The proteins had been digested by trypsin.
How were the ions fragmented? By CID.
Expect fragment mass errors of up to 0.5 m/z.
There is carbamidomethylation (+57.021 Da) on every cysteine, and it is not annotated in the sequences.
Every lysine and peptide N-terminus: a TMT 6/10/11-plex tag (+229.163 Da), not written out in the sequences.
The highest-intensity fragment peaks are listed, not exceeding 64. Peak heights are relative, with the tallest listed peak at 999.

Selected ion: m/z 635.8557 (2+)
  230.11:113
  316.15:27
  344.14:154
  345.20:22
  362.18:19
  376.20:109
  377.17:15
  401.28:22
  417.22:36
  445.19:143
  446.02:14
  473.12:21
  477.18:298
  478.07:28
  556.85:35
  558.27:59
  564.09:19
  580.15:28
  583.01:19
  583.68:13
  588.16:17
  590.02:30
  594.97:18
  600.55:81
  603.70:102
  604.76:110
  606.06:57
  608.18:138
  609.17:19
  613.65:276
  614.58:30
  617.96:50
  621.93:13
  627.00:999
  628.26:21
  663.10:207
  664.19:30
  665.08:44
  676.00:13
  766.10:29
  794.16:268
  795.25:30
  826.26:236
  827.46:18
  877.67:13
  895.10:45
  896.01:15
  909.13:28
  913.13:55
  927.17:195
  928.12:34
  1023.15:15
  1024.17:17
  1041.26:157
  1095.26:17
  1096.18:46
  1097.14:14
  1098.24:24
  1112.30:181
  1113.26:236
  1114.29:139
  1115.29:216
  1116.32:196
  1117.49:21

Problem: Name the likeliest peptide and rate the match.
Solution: NTYGETK
Estimated confidence: 0.99

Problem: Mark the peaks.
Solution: 627.00: precursor-H2O++, 477.18: y2, 794.16: b5, 826.26: y5, 663.10: y4, 927.17: y6, 344.14: b1, 445.19: b2, 608.18: b3, 376.20: y1, 606.06: y3, 895.10: b6, 665.08: b4, 417.22: a2, 928.12: y6 isotope, 664.19: y4 isotope, 590.02: b3-H2O, 795.25: b5 isotope, 580.15: a3, 478.07: y2 isotope, 316.15: a1, 609.17: b3 isotope, 377.17: y1 isotope, 896.01: b6 isotope, 446.02: b2 isotope

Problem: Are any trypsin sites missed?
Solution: Count: 0.

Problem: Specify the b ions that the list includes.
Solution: b1, b2, b3, b4, b5 and b6.